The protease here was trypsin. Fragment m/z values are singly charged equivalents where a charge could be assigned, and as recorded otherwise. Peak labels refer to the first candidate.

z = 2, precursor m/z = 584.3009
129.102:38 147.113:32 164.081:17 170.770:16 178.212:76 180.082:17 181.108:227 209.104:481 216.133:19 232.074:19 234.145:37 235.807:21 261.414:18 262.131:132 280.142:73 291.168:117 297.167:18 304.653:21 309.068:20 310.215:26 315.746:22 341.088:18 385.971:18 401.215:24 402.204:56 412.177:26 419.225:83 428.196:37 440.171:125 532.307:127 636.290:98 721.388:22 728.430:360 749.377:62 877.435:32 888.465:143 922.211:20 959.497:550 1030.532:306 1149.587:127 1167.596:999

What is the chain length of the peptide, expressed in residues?
11 residues long.

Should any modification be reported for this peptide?
Yes. Reportable: carbamidomethylation on C4.

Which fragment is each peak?
y1-H2O	129.102
y1	147.113
a2	181.108
b2	209.104
y2-H2O	216.133
internal-AC[+57.0215]	232.074
y2	234.145
b3-H2O	262.131
b3	280.142
y3	291.168
y4-H2O	401.215
a4	412.177
y4	419.225
internal-AC[+57.0215]PV	428.196
b4	440.171
y5	532.307
b6	636.290
y7	728.430
b7	749.377
b8	877.435
y8	888.465
y9	959.497
y10	1030.532
p	1167.596

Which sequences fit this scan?
  HAAC[+57.0215]PVLQGSK (confident, 99%)

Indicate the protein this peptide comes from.
procollagen-proline 4-dioxygenase (LOC118282117, A0A2H1V446, Spodoptera frugiperda), residues 503 to 513; number of other genes with the same peptide: 1.

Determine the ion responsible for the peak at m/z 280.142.
For m/z 280.142, the assignment is b3: the first 3 residues (HAA), charge 1+.